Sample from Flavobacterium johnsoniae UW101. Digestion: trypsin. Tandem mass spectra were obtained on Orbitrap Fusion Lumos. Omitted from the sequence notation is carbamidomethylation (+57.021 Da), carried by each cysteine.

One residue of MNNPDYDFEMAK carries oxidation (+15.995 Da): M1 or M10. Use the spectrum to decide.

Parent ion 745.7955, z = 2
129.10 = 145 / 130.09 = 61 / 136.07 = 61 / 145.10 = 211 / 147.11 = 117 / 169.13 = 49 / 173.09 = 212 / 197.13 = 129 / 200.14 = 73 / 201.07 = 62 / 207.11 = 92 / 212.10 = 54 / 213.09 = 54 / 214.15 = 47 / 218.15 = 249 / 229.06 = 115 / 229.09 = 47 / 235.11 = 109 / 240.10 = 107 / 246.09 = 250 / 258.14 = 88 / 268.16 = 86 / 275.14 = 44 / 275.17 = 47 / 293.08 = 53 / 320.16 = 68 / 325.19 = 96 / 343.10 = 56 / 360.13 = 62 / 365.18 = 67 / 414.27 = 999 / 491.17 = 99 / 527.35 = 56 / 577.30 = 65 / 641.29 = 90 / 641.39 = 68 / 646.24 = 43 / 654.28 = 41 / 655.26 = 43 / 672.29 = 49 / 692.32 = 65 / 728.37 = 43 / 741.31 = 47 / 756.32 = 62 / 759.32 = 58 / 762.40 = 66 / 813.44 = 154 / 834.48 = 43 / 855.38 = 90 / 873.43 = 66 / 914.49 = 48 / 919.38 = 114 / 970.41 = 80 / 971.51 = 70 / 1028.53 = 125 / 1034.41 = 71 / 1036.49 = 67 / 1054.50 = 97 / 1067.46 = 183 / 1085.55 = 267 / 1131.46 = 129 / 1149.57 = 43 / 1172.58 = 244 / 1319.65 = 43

MNNPDYDFEM(+15.99)AK, modified at M10. Localization to M10 is in line with b2 at 246.09, y7 at 919.38 and y9 at 1131.46; localization to M1 is not.

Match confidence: 0.99
Annotated peaks: b2 at 246.09, y2 at 218.15, y9-CH4SO at 1067.46, y1-H2O at 129.10, y9 at 1131.46, y1 at 147.11, b2-NH3 at 229.06, y7 at 919.38, internal PDYD at 491.17, y5 at 641.29, y7-CH4SO at 855.38, y8-CH4SO at 970.41, y2-H2O at 200.14, y8 at 1034.41, y3 at 365.18, y6-CH4SO at 692.32, y5-CH4SO at 577.30, y6 at 756.32, b3 at 360.13, imm(Y) at 136.07, y1-NH3 at 130.09, b3-NH3 at 343.10